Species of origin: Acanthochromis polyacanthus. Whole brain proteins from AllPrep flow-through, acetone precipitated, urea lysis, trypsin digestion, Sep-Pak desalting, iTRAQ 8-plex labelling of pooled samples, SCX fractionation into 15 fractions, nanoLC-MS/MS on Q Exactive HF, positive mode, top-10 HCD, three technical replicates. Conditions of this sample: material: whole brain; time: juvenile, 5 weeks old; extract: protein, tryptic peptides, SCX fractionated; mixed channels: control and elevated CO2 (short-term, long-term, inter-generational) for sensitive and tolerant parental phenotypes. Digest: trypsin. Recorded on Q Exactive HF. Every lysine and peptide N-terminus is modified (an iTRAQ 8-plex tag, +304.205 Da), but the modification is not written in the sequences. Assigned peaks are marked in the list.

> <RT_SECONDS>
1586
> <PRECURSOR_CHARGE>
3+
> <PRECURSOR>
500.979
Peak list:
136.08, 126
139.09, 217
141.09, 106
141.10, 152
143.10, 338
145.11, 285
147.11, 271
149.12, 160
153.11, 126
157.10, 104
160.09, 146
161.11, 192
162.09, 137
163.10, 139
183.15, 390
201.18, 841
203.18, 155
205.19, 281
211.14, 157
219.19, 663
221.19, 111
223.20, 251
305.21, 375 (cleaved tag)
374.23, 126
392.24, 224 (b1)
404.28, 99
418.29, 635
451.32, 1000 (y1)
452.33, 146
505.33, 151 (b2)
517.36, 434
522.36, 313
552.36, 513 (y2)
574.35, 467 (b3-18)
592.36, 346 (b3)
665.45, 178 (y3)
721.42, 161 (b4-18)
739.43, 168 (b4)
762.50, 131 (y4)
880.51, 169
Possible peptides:
- SISFPLTK - firm, 99%
Calculated mass: 1499.9173 Da | Share of listed intensity explained: 34% | Bond coverage: 7 of 7 | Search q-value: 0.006 | Protein: CAAX prenyl protease (A0A3Q1F1M7)